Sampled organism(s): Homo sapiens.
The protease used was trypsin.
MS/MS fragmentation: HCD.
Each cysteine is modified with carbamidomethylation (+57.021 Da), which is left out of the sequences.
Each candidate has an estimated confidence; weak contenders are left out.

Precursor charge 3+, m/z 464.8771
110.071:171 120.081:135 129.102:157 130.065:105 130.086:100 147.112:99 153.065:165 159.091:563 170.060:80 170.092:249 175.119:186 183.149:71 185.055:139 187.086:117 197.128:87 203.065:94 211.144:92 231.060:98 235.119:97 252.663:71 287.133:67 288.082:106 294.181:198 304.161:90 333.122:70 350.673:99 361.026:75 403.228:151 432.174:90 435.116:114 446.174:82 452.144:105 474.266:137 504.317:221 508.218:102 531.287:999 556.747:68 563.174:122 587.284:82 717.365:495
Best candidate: DDGM[+15.9949]QIWGAVER
ID confidence: 99%
PTMs: oxidation on M4 | Chemical formula: C58H89N17O21S | Theoretical neutral mass: 1391.6140 Da | From protein: Polyunsaturated fatty acid lipoxygenase ALOX15B (ALOX15B, O15296) | Species: Homo sapiens
Matched peaks:
159.091 imm. W
175.119 y1
203.065 a2
231.060 b2
287.133 y2-NH3
288.082 b3
304.161 y2
333.122 int(GM[+15.9949]Q)
350.673 y6-NH3++
403.228 y3
435.116 b4
474.266 y4
531.287 y5
563.174 b5
717.365 y6